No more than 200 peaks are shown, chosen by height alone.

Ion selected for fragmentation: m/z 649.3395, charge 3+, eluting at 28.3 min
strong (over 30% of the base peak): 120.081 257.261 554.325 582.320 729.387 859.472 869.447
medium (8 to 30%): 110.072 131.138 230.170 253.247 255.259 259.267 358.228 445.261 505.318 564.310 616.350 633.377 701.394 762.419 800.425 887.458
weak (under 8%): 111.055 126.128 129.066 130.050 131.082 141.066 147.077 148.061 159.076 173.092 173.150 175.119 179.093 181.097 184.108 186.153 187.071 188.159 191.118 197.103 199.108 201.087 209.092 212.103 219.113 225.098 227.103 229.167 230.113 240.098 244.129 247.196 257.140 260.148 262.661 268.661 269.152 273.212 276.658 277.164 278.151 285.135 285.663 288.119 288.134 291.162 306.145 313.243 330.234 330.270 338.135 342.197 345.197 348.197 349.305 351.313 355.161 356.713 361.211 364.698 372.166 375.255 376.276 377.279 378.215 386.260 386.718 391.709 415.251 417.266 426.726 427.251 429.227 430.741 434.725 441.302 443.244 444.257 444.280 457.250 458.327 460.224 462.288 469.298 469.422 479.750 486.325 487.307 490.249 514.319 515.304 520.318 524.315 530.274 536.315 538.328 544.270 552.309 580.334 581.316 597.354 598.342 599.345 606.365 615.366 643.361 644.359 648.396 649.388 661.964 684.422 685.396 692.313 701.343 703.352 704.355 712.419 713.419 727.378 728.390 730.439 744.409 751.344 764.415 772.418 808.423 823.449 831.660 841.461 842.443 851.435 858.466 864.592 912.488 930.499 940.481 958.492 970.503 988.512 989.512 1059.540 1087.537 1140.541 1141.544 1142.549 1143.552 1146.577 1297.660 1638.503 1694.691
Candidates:
  (tmt)-QSHFASAEPEQK(tmt)E (confidence 99%)
Calculated mass: 1944.9947 Da | Precursor error: +1.0 ppm | Backbone bonds with an ion: 12 of 12 | Neutral mass: 1944.997 Da | Peptide ends: one end was not made by the enzyme | Order taken from the database: none
Matched peaks: 110.072 H immonium | 120.081 F immonium | 126.128 reporter | 130.050 y1-H2O | 131.082 int AS-CO | 131.138 reporter | 141.066 int AS-H2O | 148.061 y1 | 159.076 int AS | 173.092 int AE-CO | 191.118 int FA-CO | 197.103 int SH-CO | 199.108 int EP-CO | 201.087 int AE | 209.092 int EP-H2O | 212.103 int ASA-H2O | 219.113 int FA | 225.098 int SH | 227.103 int EP | 230.113 int ASA | 230.170 tag ion | 257.140 int HF-CO | 285.135 int HF | 288.119 int SAE | 288.134 int FAS-H2O | 306.145 int FAS | 330.234 a1 | 355.161 int PEQ | 358.228 b1 | 372.166 int SHF | 391.709 b5-H2O^2 | 417.266 a2 | 427.251 b2-H2O | 445.261 b2 | 458.327 int QK(tmt)-CO | 479.750 b7^2 | 486.325 int QK(tmt) | 487.307 y2-H2O | 505.318 y2 | 544.270 b8^2 | 554.325 a3 | 564.310 b3-H2O | 582.320 b3 | 615.366 y3-H2O | 616.350 y3-NH3 | 633.377 y3 | 701.394 a4 | 712.419 int PEQK(tmt) | 713.419 int PEQK(tmt) M+1 | 729.387 b4 | 744.409 y4-H2O | 762.419 y4 | 800.425 b5 | 841.461 y5-H2O | 842.443 y5-NH3 | 859.472 y5 | 869.447 b6-H2O | 887.458 b6 | 930.499 a7 | 940.481 b7-H2O | 958.492 b7 | 970.503 y6-H2O | 988.512 y6 | 989.512 y6 M+1 | 1059.540 a8 | 1087.537 b8 | 1146.577 y8

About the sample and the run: The material is from Lathyrus oleraceus subsp. oleraceus. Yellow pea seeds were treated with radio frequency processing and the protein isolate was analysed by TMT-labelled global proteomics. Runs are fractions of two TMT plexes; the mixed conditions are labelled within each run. Sample details: material: seed protein isolate. Digestion protease: trypsin. Instrument: Q Exactive.